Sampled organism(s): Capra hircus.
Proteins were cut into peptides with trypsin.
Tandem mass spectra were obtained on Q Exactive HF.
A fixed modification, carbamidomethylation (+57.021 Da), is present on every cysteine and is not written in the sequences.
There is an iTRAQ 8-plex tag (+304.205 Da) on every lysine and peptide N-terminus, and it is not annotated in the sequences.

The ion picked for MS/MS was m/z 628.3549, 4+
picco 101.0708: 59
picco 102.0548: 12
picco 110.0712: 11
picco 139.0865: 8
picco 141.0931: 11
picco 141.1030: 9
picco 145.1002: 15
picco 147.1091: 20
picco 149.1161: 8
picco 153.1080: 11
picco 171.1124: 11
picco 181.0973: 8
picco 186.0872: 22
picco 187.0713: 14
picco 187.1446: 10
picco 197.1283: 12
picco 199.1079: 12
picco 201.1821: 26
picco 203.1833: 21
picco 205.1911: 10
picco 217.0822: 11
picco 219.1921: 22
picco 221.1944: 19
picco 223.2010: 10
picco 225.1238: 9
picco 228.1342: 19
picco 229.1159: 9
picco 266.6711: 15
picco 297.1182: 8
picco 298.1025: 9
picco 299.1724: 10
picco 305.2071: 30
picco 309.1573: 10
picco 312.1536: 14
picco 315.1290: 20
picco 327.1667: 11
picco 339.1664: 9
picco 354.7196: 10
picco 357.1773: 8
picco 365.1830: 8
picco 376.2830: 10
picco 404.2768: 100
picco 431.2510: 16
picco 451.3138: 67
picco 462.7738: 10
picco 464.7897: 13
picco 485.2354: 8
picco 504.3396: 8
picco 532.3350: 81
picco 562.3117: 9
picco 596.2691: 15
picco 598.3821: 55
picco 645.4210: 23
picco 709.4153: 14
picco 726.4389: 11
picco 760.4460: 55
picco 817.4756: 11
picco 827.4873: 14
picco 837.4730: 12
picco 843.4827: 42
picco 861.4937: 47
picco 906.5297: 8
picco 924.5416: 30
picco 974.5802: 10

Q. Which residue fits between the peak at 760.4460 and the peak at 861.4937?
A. With a residue mass of 101.0477, threonine (T) matches the gap of 101.0477.

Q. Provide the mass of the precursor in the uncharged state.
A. It is 2509.390 Da, since (m/z − 1.00728) × 4 gives that value.

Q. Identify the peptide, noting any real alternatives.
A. VQLDTIQGELNAPTQFK (0.99)

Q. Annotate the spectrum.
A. [(404.2768, "b1"), (532.3350, "b2"), (451.3138, "y1"), (101.0708, "Q immonium"), (598.3821, "y2"), (760.4460, "b4"), (861.4937, "b5"), (843.4827, "b5-18"), (924.5416, "y5"), (645.4210, "b3"), (186.0872, "int. QG"), (315.1290, "int. QGE"), (228.1342, "int. LN"), (827.4873, "y4"), (187.0713, "int. GE"), (709.4153, "y3-17"), (102.0548, "E immonium"), (837.4730, "parent^3+"), (199.1079, "int. PT"), (217.0822, "int. DT"), (171.1124, "int. PT-28"), (726.4389, "y3"), (327.1667, "int. PTQ"), (462.7738, "y5^2+"), (974.5802, "b6"), (376.2830, "a1"), (229.1159, "int. LD"), (181.0973, "int. PT-18"), (357.1773, "int. QLD"), (297.1182, "int. QGE-18"), (906.5297, "y5-18"), (504.3396, "a2")]

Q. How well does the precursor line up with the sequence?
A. The mass error is -3.8 ppm, as the calculated m/z is 628.3573.

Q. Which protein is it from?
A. 54 kDa nucleoporin (NUP54, A0A452GB57), residues 415 to 431; number of other genes with the same peptide: 1.

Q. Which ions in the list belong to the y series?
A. y1, y2, y3, y4 and y5.

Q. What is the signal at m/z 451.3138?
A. At m/z 451.3138 the ion is y1, which denotes the last residue (K), charge 1+.